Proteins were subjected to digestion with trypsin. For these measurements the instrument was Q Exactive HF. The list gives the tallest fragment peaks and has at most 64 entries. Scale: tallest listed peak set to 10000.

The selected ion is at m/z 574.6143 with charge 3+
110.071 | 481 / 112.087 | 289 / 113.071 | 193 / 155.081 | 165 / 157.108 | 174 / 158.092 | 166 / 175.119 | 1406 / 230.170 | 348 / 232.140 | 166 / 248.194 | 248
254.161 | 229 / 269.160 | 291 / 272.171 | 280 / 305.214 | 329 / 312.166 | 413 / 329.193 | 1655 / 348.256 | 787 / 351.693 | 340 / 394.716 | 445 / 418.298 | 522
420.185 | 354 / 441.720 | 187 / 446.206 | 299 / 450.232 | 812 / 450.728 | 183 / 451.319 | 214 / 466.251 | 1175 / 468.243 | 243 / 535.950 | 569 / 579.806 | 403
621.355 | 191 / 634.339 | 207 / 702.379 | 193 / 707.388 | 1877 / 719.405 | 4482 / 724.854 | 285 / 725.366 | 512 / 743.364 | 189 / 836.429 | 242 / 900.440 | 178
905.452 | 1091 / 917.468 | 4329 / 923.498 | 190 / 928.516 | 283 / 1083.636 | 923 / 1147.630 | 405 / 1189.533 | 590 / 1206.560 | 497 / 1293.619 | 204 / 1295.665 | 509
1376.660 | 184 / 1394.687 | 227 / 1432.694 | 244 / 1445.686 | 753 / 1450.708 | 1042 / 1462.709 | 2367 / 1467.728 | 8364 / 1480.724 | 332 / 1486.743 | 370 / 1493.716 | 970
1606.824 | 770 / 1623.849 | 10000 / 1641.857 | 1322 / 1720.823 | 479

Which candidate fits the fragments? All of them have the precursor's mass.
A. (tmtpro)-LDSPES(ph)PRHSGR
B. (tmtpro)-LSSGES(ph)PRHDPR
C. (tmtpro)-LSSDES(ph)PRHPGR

C ((tmtpro)-LSSDES(ph)PRHPGR).

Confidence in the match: firm
What each peak is: 175.119: y1 | 232.140: y2 | 329.193: y3 | 466.251: y4 | 719.405: y6 | 418.298: b1 | 707.388: b4 | 836.429: b5 | 157.108: y1-H2O | 158.092: y1-NH3 | 312.166: y3-NH3 | 702.379: y6-NH3 | 351.693: y6-NH3(2+) | 394.716: y7-H3PO4(2+) | 917.468: y8-H3PO4 | 1206.560: y11-H3PO4 | 905.452: b6-H3PO4 | 579.806: b8-H3PO4(2+) | 1295.665: b9-H3PO4 | 725.366: b11-H3PO4(2+) | 110.071: H immonium | 112.087: R-NH3 immonium | 305.214: whole tag